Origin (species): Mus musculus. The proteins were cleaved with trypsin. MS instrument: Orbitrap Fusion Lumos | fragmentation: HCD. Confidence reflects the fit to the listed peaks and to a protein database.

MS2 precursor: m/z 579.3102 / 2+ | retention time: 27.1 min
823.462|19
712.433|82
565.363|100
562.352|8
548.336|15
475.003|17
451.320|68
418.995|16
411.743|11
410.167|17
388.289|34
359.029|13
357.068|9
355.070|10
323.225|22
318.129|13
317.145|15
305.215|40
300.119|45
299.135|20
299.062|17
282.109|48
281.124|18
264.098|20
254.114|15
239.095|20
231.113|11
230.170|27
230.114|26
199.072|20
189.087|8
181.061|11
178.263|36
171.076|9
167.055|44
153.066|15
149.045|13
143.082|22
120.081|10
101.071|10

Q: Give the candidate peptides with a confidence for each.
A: [+42.0106]-SSTQFNK[+304.2071] (confidence 0.99)

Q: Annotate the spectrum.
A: 101.07 Imm-Q; 120.08 Imm-F; 189.09 a2; 199.07 b2-H2O; 299.14 int STQ-H2O; 300.12 b3-H2O; 305.22 cleaved tag; 317.15 int STQ; 318.13 b3; 451.32 y1; 548.34 y2-NH3; 565.36 y2; 712.43 y3; 823.46 y4-NH3